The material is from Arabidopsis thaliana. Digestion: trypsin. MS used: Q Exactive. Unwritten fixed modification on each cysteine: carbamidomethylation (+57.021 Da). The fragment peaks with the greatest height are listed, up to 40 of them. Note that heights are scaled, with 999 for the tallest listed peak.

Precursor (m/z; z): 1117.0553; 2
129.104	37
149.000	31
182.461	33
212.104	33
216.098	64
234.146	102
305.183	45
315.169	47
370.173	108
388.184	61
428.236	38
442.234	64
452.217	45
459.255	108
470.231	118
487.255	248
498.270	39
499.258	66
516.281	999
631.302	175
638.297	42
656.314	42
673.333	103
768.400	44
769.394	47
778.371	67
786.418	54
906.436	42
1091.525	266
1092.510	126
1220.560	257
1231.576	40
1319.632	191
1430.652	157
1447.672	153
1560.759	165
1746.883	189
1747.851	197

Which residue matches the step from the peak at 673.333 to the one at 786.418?
Subtraction gives 113.085, which matches the residue mass of leucine or isoleucine (L/I) (113.084).

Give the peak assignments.
y2 +SK = 234.146; y3 +A = 305.183; y5 +PN = 516.281; y6 +D = 631.302; y7 +F = 778.371; y8 +Q = 906.436; y10 +GQ = 1091.525; y11 +E = 1220.560; y12 +V = 1319.632; y13 +Q = 1447.672; y14 +L = 1560.759; b4 = 388.184; b5 +V = 487.255; b6 +W = 673.333; b7 +L = 786.418; y1-H2O = 129.104; y5-H2O = 498.270; y5-NH3 = 499.258; y13-NH3 = 1430.652; b4-H2O = 370.173; b5-NH3 = 470.231; b6-NH3 = 656.314; b7-H2O = 768.400; b7-NH3 = 769.394; a5 = 459.255; int PN = 212.104; int TN = 216.098; int TNV = 315.169

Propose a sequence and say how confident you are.
ATTNVWLQVEGQQFDPNASK (0.99)

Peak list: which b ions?
b4, b5, b6 and b7.

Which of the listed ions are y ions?
y2, y3, y5, y6, y7, y8, y10, y11, y12, y13 and y14.

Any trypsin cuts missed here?
No missed sites.

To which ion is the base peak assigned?
The peak at m/z 516.281 is assigned to y5, which represents the last 5 residues (PNASK), charge 1+.